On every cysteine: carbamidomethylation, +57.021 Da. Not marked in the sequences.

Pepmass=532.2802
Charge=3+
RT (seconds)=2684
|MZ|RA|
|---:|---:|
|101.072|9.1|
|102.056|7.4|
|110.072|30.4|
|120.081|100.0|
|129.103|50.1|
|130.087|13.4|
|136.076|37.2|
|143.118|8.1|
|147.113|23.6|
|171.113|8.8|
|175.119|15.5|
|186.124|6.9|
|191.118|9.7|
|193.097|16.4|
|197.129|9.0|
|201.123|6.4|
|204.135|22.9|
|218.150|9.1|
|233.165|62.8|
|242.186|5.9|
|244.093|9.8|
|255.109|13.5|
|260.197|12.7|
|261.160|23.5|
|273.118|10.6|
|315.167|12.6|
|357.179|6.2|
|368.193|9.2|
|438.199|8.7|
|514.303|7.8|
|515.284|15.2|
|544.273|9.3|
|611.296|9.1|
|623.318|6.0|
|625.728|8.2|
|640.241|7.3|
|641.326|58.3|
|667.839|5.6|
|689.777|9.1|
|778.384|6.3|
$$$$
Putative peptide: IFLGADVTHPPAGDGK - good
Modifications: none
Calculated mass: 1593.8151 Da
Error: +2.3 ppm
Matched intensity: 68%
Cleavages seen: 7 of 15
Residues the ladder does not order: I1-F2, G4-T8, P11-D14
Fragment annotation: y1 147.113; y2 204.135; y6 544.273; y7 641.326; y8 778.384; y13^2 611.296; y14^2 667.839; b2 261.160; y1-H2O 129.103; y1-NH3 130.087; y2-H2O 186.124; y7-H2O 623.318; a2 233.165; int. LG-CO 143.118; int. LG 171.113; int. VT 201.123; int. GAD 244.093; int. LGAD 357.179; int. PPAGD 438.199; H immonium 110.072; F immonium 120.081

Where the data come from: The sample was obtained from Homo sapiens. MS2 fragmentation method: HCD.